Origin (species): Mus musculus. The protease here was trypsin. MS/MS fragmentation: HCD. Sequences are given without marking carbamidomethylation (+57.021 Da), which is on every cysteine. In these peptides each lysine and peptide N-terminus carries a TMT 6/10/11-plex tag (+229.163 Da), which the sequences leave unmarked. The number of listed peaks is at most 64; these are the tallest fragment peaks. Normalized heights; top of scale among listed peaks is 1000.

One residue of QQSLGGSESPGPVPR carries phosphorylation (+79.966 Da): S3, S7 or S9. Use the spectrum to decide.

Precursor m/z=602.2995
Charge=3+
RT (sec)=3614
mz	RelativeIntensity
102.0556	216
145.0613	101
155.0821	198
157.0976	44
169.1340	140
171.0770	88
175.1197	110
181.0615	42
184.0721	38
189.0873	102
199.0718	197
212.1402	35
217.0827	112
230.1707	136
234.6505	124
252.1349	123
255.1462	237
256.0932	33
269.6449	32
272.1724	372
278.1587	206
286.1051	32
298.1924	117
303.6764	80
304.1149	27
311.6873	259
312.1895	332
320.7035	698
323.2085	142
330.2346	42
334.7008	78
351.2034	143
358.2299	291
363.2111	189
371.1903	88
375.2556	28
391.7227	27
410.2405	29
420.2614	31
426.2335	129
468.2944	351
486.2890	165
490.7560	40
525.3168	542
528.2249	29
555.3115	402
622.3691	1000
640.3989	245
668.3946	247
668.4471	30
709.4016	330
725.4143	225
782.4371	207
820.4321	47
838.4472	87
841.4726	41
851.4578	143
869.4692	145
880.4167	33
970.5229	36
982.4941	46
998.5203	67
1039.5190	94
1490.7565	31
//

The modified residue is S3: QQS(+79.97)LGGSESPGPVPR. A modification at S3 accounts for b6 at 880.4167, y10 at 982.4941 and y11 at 1039.5190, whereas one at S7 does not. S3 accounts for y7 at 709.4016, y8 at 838.4472 and y11 at 1039.5190, which S9 cannot do.

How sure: very high
What each peak is: 102.0556 -> Imm-E; 145.0613 -> GS internal; 155.0821 -> PG internal; 175.1197 -> y1; 189.0873 -> SE-CO internal; 199.0718 -> SE-H2O internal; 217.0827 -> SE internal; 230.1707 -> cleaved tag; 234.6505 -> y4++; 252.1349 -> PGP internal; 255.1462 -> y2-NH3; 272.1724 -> y2; 286.1051 -> SES-H2O internal; 304.1149 -> SES internal; 311.6873 -> y6++; 330.2346 -> a1; 351.2034 -> PGPV internal; 358.2299 -> b1; 468.2944 -> y4; 486.2890 -> b2; 525.3168 -> y5; 555.3115 -> b3-H3PO4; 622.3691 -> y6; 668.3946 -> b4-H3PO4; 709.4016 -> y7; 725.4143 -> b5-H3PO4; 782.4371 -> b6-H3PO4; 820.4321 -> y8-H2O; 838.4472 -> y8; 869.4692 -> b7-H3PO4; 880.4167 -> b6; 982.4941 -> y10; 998.5203 -> b8-H3PO4; 1039.5190 -> y11